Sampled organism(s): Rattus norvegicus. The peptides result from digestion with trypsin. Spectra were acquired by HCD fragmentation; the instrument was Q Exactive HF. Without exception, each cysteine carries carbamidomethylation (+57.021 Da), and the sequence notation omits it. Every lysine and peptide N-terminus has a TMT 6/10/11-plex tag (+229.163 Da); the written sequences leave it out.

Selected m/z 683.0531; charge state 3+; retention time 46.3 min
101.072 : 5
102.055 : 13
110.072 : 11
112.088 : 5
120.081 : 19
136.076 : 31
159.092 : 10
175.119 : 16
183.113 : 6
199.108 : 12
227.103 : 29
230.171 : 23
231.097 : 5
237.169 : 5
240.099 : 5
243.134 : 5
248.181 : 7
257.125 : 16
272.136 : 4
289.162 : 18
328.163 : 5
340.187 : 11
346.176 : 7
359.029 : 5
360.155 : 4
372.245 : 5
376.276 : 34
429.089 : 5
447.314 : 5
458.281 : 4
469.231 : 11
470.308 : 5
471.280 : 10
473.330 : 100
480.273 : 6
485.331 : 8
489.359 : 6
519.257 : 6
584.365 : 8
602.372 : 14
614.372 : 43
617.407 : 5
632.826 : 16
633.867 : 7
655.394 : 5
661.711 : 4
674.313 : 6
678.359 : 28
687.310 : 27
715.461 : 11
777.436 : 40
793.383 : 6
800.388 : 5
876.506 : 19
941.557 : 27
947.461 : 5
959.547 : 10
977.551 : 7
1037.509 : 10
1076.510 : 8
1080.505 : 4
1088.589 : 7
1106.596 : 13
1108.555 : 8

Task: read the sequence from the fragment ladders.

A neutral mass of 2046.137 Da follows from the precursor at m/z 683.0531 with charge 3+.

y-ion series, C-terminus onward, starting at 19.018 (water plus a proton):
y1 376.276: +357.258 = K(+229.16)
y2 473.330: +97.054 = P
y3 602.372: +129.042 = E
y4 715.461: +113.089 = L/I
y6 941.557: +226.096 = a gap (could be E + P, in either order)
Mass difference, last y ion to MH+: 1105.59 = residues left unassigned

b series (read from the N-terminus; start 1.007, a proton):
b2 372.245: +371.238 = possibly A + A, after taking off the terminal +229.16
b3 485.331: +113.086 = L/I
b4 614.372: +129.041 = E
b5 777.436: +163.064 = Y
b6 876.506: +99.070 = V
b7 977.551: +101.045 = T
b8 1106.596: +129.045 = E

Sequence with mass gaps: <371.238>LEYVTE<226.096>LEPK. Any L could be I.

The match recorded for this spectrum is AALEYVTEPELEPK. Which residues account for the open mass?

The gap of 371.238 is (tmt)-AA, calculated 371.237.
The gap of 226.096 is PE, calculated 226.095.
Whole peptide: calculated 2046.129 Da, measured 2046.137.

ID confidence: confident
Identified fragments:
* 473.330 = y2
* 614.372 = b4
* 777.436 = b5
* 376.276 = y1
* 136.076 = immonium Y
* 227.103 = int. EP
* 941.557 = y6
* 230.171 = cleaved tag
* 876.506 = b6
* 602.372 = y3
* 1106.596 = b8
* 102.055 = immonium E
* 199.108 = int. EP-28
* 715.461 = y4
* 469.231 = int. EPEL
* 340.187 = int. PEL
* 959.547 = b7-18
* 471.280 = y6^2
* 485.331 = b3
* 584.365 = y3-18
* 1088.589 = b8-18
* 977.551 = b7
* 231.097 = int. TE
* 243.134 = int. LE
* 237.169 = y2^2
* 372.245 = b2